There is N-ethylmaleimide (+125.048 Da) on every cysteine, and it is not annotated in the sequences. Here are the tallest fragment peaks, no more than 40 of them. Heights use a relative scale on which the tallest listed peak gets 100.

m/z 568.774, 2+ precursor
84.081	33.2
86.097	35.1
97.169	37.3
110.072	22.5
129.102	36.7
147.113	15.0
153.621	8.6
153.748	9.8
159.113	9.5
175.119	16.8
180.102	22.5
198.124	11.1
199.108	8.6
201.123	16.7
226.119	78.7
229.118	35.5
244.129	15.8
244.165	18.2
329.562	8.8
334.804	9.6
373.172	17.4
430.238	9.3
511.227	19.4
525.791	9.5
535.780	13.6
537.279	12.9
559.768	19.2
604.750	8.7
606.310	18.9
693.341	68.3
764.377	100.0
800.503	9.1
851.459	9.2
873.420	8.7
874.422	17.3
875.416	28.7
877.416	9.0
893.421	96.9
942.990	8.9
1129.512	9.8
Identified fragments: 147.113: y1 +K | 606.310: y5 | 693.341: y6 +S | 764.377: y7 +A | 893.421: y8 +E | 244.129: b3 +GSV | 373.172: b4 +E | 129.102: y1-H2O | 875.416: y8-H2O | 226.119: b3-H2O | 559.768: precursor-H2O 2+ | 201.123: int VE-CO | 229.118: int VE | 84.081: immonium K-NH3
What it could be:
1) GSVEASTTQEK - secure, 99%
Elemental formula: C45H77N13O21 | Monoisotopic mass: 1135.5357 Da | Bonds covered: 5 of 10 | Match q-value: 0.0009 | Source protein: Short stop, isoform H (shot, A1Z9J3)

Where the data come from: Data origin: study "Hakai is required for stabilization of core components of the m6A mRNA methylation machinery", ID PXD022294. Source species: Drosophila melanogaster. Experimental condition: strain: S2R+; material: cells; genotype: control knockdown (lacZ dsRNA). Digest: trypsin. Measured on Q Exactive Plus (HCD).